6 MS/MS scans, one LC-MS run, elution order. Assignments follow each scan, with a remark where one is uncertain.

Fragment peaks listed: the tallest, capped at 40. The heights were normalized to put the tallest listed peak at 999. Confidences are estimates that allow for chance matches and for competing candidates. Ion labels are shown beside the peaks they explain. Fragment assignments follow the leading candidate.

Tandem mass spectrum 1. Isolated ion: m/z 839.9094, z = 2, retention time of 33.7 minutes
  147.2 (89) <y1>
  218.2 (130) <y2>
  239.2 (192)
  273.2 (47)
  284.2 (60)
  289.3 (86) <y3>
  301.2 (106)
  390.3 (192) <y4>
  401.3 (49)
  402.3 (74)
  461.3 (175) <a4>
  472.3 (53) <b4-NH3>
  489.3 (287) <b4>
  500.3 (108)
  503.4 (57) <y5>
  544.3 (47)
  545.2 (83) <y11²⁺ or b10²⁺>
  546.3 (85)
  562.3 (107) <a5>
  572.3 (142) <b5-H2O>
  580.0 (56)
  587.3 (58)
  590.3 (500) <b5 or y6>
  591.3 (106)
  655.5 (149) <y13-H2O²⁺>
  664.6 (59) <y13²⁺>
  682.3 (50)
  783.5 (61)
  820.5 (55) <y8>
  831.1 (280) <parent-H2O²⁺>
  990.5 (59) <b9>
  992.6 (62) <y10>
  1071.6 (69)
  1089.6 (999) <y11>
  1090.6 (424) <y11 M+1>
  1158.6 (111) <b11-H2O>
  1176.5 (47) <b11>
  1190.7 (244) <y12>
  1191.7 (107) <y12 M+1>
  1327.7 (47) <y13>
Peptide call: TSYHTPGDMVSITAAK
Confidence: 99%

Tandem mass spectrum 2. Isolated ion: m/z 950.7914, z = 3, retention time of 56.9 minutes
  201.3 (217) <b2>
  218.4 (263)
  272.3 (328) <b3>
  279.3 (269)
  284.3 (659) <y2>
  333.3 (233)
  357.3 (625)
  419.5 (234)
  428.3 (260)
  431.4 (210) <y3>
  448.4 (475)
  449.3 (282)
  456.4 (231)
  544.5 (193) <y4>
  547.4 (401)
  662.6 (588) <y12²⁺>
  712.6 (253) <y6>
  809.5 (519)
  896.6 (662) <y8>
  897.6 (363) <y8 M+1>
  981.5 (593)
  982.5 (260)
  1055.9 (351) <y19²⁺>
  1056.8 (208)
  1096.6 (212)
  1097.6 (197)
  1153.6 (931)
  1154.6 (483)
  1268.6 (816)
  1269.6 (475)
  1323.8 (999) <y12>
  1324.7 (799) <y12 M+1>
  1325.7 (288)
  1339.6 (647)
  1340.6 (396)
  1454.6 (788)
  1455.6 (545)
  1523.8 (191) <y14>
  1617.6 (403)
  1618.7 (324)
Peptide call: EAALNNQPMQVMAEPSNEPSPALFHK
Confidence: 90%

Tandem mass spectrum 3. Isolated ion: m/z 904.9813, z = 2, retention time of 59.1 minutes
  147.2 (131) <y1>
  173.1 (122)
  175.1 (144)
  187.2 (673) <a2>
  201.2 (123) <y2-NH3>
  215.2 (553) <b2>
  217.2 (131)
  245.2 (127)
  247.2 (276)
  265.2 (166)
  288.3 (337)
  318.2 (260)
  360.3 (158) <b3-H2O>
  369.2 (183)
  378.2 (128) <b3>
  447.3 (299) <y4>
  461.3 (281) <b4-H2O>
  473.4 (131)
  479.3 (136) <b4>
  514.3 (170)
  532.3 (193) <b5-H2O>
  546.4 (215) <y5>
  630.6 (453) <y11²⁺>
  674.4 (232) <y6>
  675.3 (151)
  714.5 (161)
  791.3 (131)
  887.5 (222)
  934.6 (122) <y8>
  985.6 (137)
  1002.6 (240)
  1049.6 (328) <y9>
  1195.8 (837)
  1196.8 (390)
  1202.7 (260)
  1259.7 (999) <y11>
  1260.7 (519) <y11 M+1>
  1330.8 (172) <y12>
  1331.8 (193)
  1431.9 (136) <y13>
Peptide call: TIYTAPLDM(ox)LQVTQAK
Confidence: 99%

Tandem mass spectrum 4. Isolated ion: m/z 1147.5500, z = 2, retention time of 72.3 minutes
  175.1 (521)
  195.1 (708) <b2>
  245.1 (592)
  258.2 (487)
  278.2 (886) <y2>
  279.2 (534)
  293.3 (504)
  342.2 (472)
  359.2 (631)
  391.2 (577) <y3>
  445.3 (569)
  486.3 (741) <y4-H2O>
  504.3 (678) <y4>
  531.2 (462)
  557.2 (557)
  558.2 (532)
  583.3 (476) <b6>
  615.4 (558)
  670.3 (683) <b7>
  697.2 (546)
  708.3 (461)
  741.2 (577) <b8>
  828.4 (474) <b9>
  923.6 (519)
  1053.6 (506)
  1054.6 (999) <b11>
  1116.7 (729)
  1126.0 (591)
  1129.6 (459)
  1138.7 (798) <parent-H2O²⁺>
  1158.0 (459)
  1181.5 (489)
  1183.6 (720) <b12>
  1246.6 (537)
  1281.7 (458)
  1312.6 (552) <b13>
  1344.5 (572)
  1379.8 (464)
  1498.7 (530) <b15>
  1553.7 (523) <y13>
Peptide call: HGETSASASLLEEADYELLMK
Confidence: 99%

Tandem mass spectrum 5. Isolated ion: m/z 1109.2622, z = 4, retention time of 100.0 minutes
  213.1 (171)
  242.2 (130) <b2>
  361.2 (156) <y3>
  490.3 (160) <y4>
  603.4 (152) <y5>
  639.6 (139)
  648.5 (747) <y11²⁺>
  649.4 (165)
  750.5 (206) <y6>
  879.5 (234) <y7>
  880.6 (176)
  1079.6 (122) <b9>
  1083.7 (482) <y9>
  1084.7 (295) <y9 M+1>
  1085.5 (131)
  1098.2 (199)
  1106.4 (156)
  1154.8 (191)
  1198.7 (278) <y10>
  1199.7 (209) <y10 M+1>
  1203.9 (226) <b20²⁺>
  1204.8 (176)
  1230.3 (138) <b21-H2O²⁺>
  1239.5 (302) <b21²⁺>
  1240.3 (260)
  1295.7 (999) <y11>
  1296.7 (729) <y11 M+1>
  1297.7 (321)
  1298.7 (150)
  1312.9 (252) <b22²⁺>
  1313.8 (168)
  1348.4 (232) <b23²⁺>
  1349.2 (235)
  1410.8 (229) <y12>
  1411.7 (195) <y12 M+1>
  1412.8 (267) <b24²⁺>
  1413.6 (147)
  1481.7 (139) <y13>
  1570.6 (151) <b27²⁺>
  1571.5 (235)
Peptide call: LKPESMYETWEDDM(ox)DGIHIVAFAEEADPDGFEFLETLK
Confidence: 65%
Other contenders: LKPESM(ox)YETWEDDMDGIHIVAFAEEADPDGFEFLETLK (20%)
The doubt is over which residue is modified.

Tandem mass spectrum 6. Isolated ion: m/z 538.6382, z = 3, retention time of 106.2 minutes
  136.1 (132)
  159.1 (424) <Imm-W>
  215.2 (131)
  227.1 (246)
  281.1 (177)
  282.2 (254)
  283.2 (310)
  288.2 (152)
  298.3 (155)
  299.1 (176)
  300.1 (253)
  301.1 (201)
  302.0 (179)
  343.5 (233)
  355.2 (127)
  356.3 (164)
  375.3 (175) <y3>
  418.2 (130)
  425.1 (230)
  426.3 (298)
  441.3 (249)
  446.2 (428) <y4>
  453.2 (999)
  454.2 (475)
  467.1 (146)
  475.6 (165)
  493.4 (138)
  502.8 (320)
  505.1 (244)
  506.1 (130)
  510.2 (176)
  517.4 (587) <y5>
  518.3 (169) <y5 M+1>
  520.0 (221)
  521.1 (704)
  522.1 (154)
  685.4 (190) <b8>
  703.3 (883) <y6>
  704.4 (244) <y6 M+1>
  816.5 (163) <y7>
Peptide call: EAATAVAALLWAAVTR
Confidence: 90%

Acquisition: Organism(s): Homo sapiens. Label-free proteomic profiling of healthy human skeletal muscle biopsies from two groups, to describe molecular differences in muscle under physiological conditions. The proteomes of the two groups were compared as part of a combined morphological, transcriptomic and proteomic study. Cryosections lysed in SDS buffer with sonication, reduced (TCEP), alkylated (IAA), S-Trap trypsin digestion; nano-LC C18 120 min gradient, DIA acquisition on Orbitrap with iRT standards; MaxQuant library-based LFQ. Recorded for this sample: material: skeletal muscle biopsy; clinical group: healthy (no neuromuscular disorder); extract: whole tissue protein lysate, tryptic digest. The peptides come from proteins digested with trypsin. Which instrument and fragmentation? Orbitrap Fusion Lumos and HCD. Expect fragment mass errors of up to 0.5 m/z.